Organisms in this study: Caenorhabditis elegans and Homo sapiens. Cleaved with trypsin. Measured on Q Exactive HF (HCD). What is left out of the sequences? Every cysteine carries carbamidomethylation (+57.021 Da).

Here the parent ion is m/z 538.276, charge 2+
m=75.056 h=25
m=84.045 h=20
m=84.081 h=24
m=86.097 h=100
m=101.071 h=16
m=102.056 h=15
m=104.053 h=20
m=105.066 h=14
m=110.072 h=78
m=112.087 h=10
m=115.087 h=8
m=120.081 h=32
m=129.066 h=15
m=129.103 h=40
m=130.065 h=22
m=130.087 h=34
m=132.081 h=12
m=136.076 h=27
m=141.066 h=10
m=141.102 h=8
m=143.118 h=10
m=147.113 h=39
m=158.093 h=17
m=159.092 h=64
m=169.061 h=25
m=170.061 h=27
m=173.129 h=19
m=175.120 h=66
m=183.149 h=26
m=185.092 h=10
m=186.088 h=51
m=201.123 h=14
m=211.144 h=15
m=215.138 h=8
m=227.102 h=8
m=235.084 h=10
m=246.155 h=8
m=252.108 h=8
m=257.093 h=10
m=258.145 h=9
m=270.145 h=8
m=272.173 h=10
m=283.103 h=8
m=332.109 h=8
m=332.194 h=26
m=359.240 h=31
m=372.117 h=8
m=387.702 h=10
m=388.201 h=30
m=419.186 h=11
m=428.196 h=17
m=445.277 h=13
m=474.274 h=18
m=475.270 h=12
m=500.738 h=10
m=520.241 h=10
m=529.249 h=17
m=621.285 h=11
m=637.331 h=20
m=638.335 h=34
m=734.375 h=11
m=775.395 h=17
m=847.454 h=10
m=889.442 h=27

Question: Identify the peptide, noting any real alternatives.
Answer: MPLLTESER
Assignment confidence: almost certain, 99%

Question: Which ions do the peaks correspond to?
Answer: {"immonium E-H2O": 84.045, "immonium L/I": 86.097, "immonium E": 102.056, "immonium M": 104.053, "immonium R-NH3": 112.087, "y1-NH3": 158.093, "y1": 175.120, "y4-NH3^2": 252.108, "y4": 520.241, "y5": 621.285, "y6": 734.375, "y7": 847.454}

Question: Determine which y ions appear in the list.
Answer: y1, y4, y5, y6 and y7.

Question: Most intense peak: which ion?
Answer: The annotation at m/z 86.097 is immonium L/I, which stands for the immonium ion of leucine or isoleucine.